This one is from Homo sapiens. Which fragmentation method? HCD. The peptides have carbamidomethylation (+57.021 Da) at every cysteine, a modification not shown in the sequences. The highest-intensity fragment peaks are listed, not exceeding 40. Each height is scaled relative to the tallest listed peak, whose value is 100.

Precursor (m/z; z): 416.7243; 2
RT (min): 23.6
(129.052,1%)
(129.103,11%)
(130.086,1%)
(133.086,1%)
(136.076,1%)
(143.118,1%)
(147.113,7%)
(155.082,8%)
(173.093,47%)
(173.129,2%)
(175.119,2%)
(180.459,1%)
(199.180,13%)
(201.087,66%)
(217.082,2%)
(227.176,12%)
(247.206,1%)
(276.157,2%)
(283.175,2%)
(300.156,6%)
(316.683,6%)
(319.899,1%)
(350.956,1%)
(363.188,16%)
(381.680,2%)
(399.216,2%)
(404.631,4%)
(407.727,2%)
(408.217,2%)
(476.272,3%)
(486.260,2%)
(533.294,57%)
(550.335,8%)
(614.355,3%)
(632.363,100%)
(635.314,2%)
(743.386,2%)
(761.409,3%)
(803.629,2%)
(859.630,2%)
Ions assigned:
m/z 129.103: y1-H2O+
m/z 130.086: y1-NH3+
m/z 147.113: y1+
m/z 173.093: a2+
m/z 201.087: b2+
m/z 217.082: internal SQ[+0.9840]
m/z 276.157: y2+
m/z 300.156: b3+
m/z 316.683: y6++
m/z 363.188: y3+
m/z 476.272: y4+
m/z 533.294: y5+
m/z 614.355: y6-H2O+
m/z 632.363: y6+
m/z 761.409: y7+
Candidate peptides:
- AEVGISQ[+0.9840]K | 99%
Mods: deamidation on Q7; Molecular formula: C35H61N9O14; Taxon: Homo sapiens; Stretches of unproven order: none